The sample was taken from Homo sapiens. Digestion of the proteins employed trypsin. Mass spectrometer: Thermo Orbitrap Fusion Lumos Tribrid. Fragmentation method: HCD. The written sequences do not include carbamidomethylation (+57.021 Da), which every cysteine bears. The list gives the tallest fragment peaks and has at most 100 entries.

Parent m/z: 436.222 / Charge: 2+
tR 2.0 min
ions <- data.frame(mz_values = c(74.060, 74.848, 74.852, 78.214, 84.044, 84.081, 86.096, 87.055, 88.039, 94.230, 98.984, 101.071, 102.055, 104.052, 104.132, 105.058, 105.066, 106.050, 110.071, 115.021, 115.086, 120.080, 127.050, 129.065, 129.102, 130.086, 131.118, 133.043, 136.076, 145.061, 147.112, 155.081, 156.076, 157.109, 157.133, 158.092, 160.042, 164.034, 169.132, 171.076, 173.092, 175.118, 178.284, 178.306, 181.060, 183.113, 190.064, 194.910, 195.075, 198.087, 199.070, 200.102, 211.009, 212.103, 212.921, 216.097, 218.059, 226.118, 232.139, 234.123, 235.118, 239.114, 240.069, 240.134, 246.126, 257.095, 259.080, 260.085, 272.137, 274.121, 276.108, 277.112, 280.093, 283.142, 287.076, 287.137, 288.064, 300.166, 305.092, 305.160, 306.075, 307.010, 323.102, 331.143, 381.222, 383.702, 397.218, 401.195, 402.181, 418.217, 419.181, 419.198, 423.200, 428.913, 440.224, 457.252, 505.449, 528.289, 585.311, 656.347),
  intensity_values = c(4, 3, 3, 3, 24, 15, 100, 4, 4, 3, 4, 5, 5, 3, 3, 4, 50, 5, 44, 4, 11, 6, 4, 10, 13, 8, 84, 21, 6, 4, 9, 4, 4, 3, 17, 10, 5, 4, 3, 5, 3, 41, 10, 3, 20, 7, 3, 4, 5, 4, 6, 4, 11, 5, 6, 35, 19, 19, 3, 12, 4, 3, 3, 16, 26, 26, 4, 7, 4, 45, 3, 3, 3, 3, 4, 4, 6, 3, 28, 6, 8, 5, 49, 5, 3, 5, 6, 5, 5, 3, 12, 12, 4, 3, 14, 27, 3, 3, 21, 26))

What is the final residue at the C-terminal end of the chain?
Arginine, written R.

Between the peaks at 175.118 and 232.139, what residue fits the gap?
The residue mass of glycine (G) is 57.021, which matches the gap of 57.021.

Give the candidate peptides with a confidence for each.
SQAGAPQGR
Assignment confidence: 99%

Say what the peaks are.
175.12: y1, 216.10: b2, 457.25: y4, 656.35: y7, 84.04: imm Q-NH3, 585.31: y6, 440.22: y4-NH3, 158.09: y1-NH3, 199.07: b2-NH3, 101.07: imm Q, 287.14: b3, 198.09: b2-H2O, 232.14: y2, 157.11: y1-H2O, 528.29: y5

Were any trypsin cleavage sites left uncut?
There are none.